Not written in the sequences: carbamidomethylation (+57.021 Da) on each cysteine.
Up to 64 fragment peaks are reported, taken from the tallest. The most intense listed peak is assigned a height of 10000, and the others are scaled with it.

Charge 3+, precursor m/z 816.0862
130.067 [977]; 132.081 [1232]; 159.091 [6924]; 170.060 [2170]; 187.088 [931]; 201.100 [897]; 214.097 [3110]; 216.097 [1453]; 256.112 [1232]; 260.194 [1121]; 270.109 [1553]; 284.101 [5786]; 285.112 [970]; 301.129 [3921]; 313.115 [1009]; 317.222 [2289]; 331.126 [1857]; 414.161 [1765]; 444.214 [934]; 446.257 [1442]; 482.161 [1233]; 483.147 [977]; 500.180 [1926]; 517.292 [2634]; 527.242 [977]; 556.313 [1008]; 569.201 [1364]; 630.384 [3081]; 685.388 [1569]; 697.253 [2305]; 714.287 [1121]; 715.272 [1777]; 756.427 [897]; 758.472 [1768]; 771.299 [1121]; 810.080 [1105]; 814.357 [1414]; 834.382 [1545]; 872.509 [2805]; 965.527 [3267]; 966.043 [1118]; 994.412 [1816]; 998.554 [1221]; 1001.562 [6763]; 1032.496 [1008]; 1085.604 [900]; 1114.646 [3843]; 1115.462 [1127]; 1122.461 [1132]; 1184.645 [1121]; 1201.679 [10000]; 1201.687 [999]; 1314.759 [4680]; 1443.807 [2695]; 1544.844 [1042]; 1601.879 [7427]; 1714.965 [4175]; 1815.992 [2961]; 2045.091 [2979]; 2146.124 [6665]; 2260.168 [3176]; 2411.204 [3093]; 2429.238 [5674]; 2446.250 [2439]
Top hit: WNTDNTLGTEISLENKLAEGLK
Certainty: confident
Modifications: none
Share of listed intensity explained: 69%
Bond coverage: 20 of 21
Order not shown by the fragments: L21-K22
Ions assigned:
130.067 [977] unknown; 132.081 [1232] unknown; 159.091 [6924] Imm-W; 170.060 [2170] unknown; 187.088 [931] unknown; 201.100 [897] unknown; 214.097 [3110] unknown; 216.097 [1453] internal NT; 256.112 [1232] unknown; 260.194 [1121] y2; 270.109 [1553] unknown; 284.101 [5786] b2-NH3; 285.112 [970] unknown; 301.129 [3921] b2; 313.115 [1009] internal NTD-H2O; 317.222 [2289] y3; 331.126 [1857] internal NTD; 414.161 [1765] unknown; 444.214 [934] unknown; 446.257 [1442] y4; 482.161 [1233] unknown; 483.147 [977] unknown; 500.180 [1926] b4-NH3; 517.292 [2634] y5; 527.242 [977] unknown; 556.313 [1008] unknown; 569.201 [1364] unknown; 630.384 [3081] y6; 685.388 [1569] unknown; 697.253 [2305] unknown; 714.287 [1121] b6-H2O; 715.272 [1777] b6-NH3; 756.427 [897] unknown; 758.472 [1768] y7; 771.299 [1121] unknown; 810.080 [1105] precursor-H2O³⁺; 814.357 [1414] unknown; 834.382 [1545] unknown; 872.509 [2805] y8; 965.527 [3267] y18²⁺; 966.043 [1118] unknown; 994.412 [1816] unknown; 998.554 [1221] unknown; 1001.562 [6763] y9; 1032.496 [1008] unknown; 1085.604 [900] unknown; 1114.646 [3843] y10; 1115.462 [1127] b10-NH3; 1122.461 [1132] unknown; 1184.645 [1121] y11-NH3; 1201.679 [10000] y11; 1201.687 [999] unknown; 1314.759 [4680] y12; 1443.807 [2695] y13; 1544.844 [1042] y14; 1601.879 [7427] y15; 1714.965 [4175] y16; 1815.992 [2961] y17; 2045.091 [2979] y19; 2146.124 [6665] y20; 2260.168 [3176] y21; 2411.204 [3093] unknown; 2429.238 [5674] unknown; 2446.250 [2439] precursor

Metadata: Sampled organism(s): Sus scrofa domesticus. The study compares the proteome of fresh and frozen-thawed boar spermatozoa taken from the cauda epididymis and from the ejaculate of the same boars, which differ in how well they survive freezing. Four sperm sources (fresh and frozen-thawed, epididymal and ejaculated) were quantified by SWATH with three technical replicates each. Sperm pellets extracted in urea/thiourea/CHAPS buffer, cleaned by 1D SDS-PAGE, in-gel trypsin digestion; nanoLC C18 180 min gradient on TripleTOF 5600, data-dependent acquisition for the spectral library and SWATH for quantification. Sample details: material: spermatozoa. The proteins underwent trypsin digestion. Recorded on TripleTOF 5600.